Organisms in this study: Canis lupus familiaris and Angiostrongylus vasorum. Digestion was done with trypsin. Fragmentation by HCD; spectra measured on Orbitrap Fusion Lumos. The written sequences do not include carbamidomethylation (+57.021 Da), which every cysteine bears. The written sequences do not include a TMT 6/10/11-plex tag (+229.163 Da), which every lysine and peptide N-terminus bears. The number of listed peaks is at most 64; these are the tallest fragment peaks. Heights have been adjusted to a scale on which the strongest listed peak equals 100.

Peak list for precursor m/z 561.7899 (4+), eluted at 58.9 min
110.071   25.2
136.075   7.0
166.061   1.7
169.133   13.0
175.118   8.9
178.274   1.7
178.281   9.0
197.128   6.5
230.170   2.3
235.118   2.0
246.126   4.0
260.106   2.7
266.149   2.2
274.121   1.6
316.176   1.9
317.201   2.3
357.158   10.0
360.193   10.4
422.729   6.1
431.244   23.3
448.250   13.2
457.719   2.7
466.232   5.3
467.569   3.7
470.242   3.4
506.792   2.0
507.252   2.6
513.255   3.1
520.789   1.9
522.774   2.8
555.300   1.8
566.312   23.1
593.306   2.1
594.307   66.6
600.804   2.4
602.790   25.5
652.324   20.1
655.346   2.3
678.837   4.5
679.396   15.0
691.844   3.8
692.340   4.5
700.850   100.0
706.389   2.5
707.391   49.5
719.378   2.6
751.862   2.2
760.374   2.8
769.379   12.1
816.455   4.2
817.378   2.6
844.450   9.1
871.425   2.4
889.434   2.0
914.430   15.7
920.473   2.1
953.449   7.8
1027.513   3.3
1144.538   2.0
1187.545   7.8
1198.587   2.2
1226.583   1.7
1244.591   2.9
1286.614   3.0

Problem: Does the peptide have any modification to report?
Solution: None to report.

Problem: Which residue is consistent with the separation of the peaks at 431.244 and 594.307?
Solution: For a gap of 163.063, the match is tyrosine (Y), with residue mass 163.063.

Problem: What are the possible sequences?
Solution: SNYIHPVCLPDRDTATR (prob. 0.99)

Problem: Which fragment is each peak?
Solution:
700.85: y12^2
594.31: b3
707.39: b4
602.79: y10^2
110.07: immonium H
431.24: b2
566.31: a3
652.32: y11^2
914.43: y8-NH3
679.40: a4
448.25: y4
169.13: internal-PV-CO
769.38: y13^2
360.19: y6^2
357.16: internal-PVC
844.45: b5
175.12: y1
1187.55: y10-NH3
136.08: immonium Y
197.13: internal-PV
422.73: b5^2
466.23: y8^2
692.34: y12-NH3^2
816.46: a5
246.13: internal-CL-CO
691.84: y12-H2O^2
467.57: y12^3
470.24: internal-PVCL
1027.51: y9-NH3
513.26: y13^3
1286.61: y11-NH3
522.77: y9^2
760.37: y13-H2O^2
457.72: y8-NH3^2
260.11: internal-VC
719.38: y6
817.38: y7-NH3
600.80: b8^2
317.20: b1
230.17: intact tag
235.12: internal-HP
520.79: b7^2
274.12: internal-CL